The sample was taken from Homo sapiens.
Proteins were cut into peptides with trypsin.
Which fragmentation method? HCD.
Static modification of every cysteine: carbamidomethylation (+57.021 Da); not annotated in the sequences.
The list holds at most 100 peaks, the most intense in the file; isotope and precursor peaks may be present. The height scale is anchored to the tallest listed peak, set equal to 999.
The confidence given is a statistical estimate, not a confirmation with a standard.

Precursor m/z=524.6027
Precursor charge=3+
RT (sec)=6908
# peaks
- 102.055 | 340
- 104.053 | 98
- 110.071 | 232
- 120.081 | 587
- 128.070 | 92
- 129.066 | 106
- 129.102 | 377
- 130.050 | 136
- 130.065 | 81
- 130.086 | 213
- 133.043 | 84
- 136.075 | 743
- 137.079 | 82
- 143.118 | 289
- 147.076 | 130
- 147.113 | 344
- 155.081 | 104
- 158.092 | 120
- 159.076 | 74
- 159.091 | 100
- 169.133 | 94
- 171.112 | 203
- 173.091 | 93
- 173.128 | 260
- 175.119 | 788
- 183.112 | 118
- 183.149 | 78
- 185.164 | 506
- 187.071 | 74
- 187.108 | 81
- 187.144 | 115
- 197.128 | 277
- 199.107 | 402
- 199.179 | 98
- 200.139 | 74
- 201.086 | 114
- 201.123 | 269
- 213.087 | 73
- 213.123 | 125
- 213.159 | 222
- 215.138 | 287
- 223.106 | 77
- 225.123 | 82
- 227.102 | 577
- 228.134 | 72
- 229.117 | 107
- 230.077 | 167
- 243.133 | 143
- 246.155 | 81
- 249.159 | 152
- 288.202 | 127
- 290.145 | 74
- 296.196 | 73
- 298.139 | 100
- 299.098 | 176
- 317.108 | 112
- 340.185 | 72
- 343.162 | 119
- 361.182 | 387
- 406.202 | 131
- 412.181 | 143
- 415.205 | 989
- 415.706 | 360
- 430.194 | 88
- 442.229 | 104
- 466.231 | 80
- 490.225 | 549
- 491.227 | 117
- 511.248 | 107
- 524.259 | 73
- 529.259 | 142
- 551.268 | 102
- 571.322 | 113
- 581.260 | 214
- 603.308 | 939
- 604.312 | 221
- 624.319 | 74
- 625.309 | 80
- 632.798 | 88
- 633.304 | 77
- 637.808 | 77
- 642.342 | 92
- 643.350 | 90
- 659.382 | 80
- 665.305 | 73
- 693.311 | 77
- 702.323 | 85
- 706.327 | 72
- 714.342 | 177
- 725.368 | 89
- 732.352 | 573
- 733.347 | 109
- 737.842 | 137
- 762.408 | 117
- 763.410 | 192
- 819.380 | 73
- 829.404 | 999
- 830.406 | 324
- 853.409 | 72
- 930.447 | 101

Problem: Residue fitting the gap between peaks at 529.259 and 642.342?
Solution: A residue mass of 113.084, that of leucine or isoleucine (L/I), matches the observed gap of 113.083.

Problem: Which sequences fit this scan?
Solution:
  VLNDSLTPEIEADR [secure]

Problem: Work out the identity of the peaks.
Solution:
y1 175.119
y2 290.145
y3 361.182
y4 490.225
y5 603.308
y6 732.352
y7 829.404
y7++ 415.205
y8 930.447
b2 213.159
b4 442.229
b5 529.259
b6 642.342
y1-NH3 158.092
y6-H2O 714.342
y7-H2O++ 406.202
b5-H2O 511.248
a2 185.164
NDS-H2O internal 299.098
NDS internal 317.108
PEI internal 340.185
LND internal 343.162
LNDS internal 430.194
imm E 102.055
y7++ M+1 415.706
y4 M+1 491.227
y5 M+1 604.312
y7 M+1 830.406